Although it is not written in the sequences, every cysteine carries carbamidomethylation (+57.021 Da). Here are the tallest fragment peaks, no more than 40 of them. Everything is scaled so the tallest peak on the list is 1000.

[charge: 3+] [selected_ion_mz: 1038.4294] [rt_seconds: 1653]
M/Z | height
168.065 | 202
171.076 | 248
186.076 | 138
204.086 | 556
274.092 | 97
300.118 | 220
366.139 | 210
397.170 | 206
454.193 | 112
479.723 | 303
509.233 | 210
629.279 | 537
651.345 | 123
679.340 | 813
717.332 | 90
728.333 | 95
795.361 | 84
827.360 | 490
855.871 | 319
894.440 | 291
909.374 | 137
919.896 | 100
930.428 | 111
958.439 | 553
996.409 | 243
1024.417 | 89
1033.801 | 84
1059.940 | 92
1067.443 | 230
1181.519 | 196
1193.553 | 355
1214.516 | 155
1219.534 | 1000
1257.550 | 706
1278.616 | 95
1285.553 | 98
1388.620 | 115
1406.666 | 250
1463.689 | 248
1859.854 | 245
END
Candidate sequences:
1. LSESGFHM[Oxidation]VACSSTGTCAFASSTDQSEDK: uncertain
Precursor neutral mass: 3112.266 Da
Identified fragments: y8 at 909.374; y9 at 996.409; y10 at 1067.443; y11 at 1214.516; y12 at 1285.553

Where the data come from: Protease used: trypsin. Fragmentation | HCD.